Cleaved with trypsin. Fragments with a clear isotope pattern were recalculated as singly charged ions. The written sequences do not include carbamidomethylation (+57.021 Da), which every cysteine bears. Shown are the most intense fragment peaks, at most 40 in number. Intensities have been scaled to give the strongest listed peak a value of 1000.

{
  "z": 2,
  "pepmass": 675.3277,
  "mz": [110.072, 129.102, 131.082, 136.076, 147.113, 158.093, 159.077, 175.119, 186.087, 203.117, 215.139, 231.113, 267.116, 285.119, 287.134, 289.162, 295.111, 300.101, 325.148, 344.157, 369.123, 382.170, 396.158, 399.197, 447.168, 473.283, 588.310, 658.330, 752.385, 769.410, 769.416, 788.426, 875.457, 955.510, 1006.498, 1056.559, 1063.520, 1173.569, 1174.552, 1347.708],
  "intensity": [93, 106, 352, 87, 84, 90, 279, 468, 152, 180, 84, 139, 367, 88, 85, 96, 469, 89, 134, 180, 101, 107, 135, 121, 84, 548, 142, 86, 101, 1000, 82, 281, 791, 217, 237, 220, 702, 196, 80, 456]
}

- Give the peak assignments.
  * 175.119 = y1 +R
* 289.162 = y2 +N
* 473.283 = y4 +AL
* 588.310 = y5 +D
* 788.426 = y7 +IS
* 875.457 = y8 +S
* 1006.498 = y9 +M
* 1063.520 = y10 +G
* 159.077 = b2 +SA
* 287.134 = b3 +Q
* 344.157 = b4 +G
* 158.093 = y1-NH3
* 1173.569 = y11-H2O
* 1174.552 = y11-NH3
* 131.082 = a2
* 186.087 = int. QG

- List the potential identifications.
  SAQGMSISDALNR
Probability correct: 0.99
Other contenders: none

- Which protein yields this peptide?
  Uncharacterized protein LOC118277469 isoform X1 (LOC118277469, A0A9R0EX24, Spodoptera frugiperda), residues 1636 to 1648 (not unique: other genes encoding it, 1).

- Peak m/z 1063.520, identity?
  The ion at m/z 1063.520 is y10, corresponding to the last 10 residues (GMSISDALNR), charge 1+.